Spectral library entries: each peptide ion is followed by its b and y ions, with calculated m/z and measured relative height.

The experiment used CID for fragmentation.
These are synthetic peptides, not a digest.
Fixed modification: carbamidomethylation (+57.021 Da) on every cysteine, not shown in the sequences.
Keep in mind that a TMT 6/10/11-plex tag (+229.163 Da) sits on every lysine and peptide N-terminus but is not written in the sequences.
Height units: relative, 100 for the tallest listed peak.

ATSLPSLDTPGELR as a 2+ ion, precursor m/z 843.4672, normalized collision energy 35
288.203 | 5 <y2>
301.207 | 5 <b1>
402.255 | 8 <b2>
417.246 | 1 <y3>
474.267 | 4 <y4>
489.287 | 24 <b3>
571.320 | 10 <y5>
602.371 | 39 <b4>
672.367 | 100 <y6>
699.424 | 2 <b5>
786.456 | 7 <b6>
787.394 | 10 <y7>
899.540 | 6 <b7>
900.479 | 4 <y8>
987.511 | 3 <y9>
1014.567 | 97 <b8>
1084.563 | 59 <y10>
1115.615 | 13 <b9>
1197.647 | 7 <y11>
1212.667 | 1 <b10>
1269.689 | 1 <b11>
1284.679 | 8 <y12>
1385.727 | 11 <y13>
1398.731 | 7 <b12>
1511.815 | 6 <b13>

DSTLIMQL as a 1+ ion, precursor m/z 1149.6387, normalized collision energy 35
345.197 | 3 <b1>
432.229 | 4 <b2>
533.277 | 17 <b3>
646.361 | 58 <b4>
759.445 | 100 <b5>
805.449 | 2 <y7>
890.485 | 70 <b6>
1018.544 | 90 <b7>

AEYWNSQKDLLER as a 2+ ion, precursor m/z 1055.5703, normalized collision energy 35
301.207 | 3 <b1>
417.246 | 4 <y3>
430.250 | 25 <b2>
501.811 | 1 <y6^2>
530.330 | 92 <y4>
565.840 | 3 <y7^2>
593.313 | 25 <b3>
609.356 | 4 <y8^2>
645.357 | 12 <y5>
666.378 | 7 <y9^2>
733.396 | 7 <b8^2>
759.417 | 6 <y10^2>
779.393 | 19 <b4>
790.909 | 58 <b9^2>
840.949 | 45 <y11^2>
847.451 | 31 <b10^2>
893.435 | 29 <b5>
903.993 | 28 <b11^2>
905.470 | 15 <y12^2>
968.514 | 73 <b12^2>
980.468 | 16 <b6>
1002.615 | 13 <y6>
1108.526 | 6 <b7>
1130.673 | 7 <y7>
1217.705 | 24 <y8>
1331.748 | 30 <y9>
1465.784 | 15 <b8>
1517.827 | 21 <y10>
1580.811 | 100 <b9>
1680.891 | 18 <y11>
1693.895 | 6 <b10>
1806.979 | 5 <b11>
1809.933 | 7 <y12>
1936.022 | 32 <b12>

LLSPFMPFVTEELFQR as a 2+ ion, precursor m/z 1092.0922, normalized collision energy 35
343.254 | 29 <b1>
456.338 | 53 <b2>
543.370 | 84 <b3>
563.330 | 19 <y4>
640.423 | 12 <b4>
692.373 | 16 <y5>
698.850 | 14 <y11^2>
772.384 | 3 <y12^2>
787.492 | 32 <b5>
820.911 | 9 <y13^2>
821.415 | 13 <y6>
864.427 | 6 <y14^2>
918.532 | 84 <b6>
920.969 | 4 <y15^2>
922.463 | 14 <y7>
1015.585 | 9 <b7>
1021.531 | 10 <y8>
1162.653 | 8 <b8>
1168.600 | 3 <y9>
1261.722 | 12 <b9>
1265.652 | 99 <y10>
1362.769 | 6 <b10>
1396.693 | 26 <y11>
1491.812 | 5 <b11>
1543.761 | 10 <y12>
1620.854 | 13 <b12>
1640.814 | 100 <y13>
1727.846 | 48 <y14>
1733.939 | 3 <b13>
1840.930 | 22 <y15>

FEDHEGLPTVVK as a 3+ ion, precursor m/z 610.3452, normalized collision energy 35
376.276 | 14 <y1>
377.239 | 6 <b1>
379.687 | 3 <b4^2>
386.760 | 36 <y5^2>
443.302 | 2 <y6^2>
444.208 | 10 <b5^2>
472.719 | 38 <b6^2>
475.344 | 30 <y2>
506.281 | 3 <b2>
529.261 | 100 <b7^2>
536.334 | 2 <y8^2>
574.413 | 12 <y3>
577.788 | 4 <b8^2>
621.308 | 2 <b3>
628.311 | 6 <b9^2>
662.377 | 2 <y10^2>
675.460 | 8 <y4>
677.846 | 17 <b10^2>
727.380 | 13 <b11^2>
758.367 | 5 <b4>
772.513 | 60 <y5>
887.410 | 1 <b5>
942.619 | 3 <y7>
944.431 | 2 <b6>
1057.515 | 24 <b7>

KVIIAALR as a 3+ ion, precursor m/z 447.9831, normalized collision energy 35
175.119 | 13 <y1>
294.218 | 19 <b1^2>
343.752 | 27 <b2^2>
359.240 | 2 <y3>
400.294 | 39 <b3^2>
430.277 | 8 <y4>
456.836 | 14 <b4^2>
492.355 | 55 <b5^2>
527.873 | 100 <b6^2>
543.361 | 16 <y5>
584.415 | 22 <b7^2>
656.445 | 10 <y6>
755.514 | 6 <y7>
1054.739 | 1 <b6>

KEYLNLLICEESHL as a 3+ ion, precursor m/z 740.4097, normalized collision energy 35
269.161 | 6 <y2>
356.193 | 8 <y3>
358.739 | 11 <b2^2>
440.271 | 11 <b3^2>
444.200 | 1 <y7^2>
485.235 | 3 <y4>
496.813 | 12 <b4^2>
500.742 | 1 <y8^2>
553.834 | 45 <b5^2>
587.428 | 5 <b1>
610.376 | 71 <b6^2>
614.278 | 3 <y5>
666.918 | 100 <b7^2>
716.471 | 8 <b2>
723.460 | 67 <b8^2>
774.309 | 17 <y6>
803.476 | 23 <b9^2>
816.901 | 1 <y13^2>
867.997 | 39 <b10^2>
879.534 | 3 <b3>
887.393 | 16 <y7>
932.518 | 85 <b11^2>
976.034 | 76 <b12^2>
992.618 | 3 <b4>
1000.477 | 8 <y8>
1044.564 | 3 <b13^2>
1106.661 | 2 <b5>
1113.561 | 3 <y9>
1219.745 | 4 <b6>
1227.604 | 4 <y10>
1332.829 | 6 <b7>
1340.688 | 1 <y11>
1445.913 | 6 <b8>
1503.751 | 2 <y12>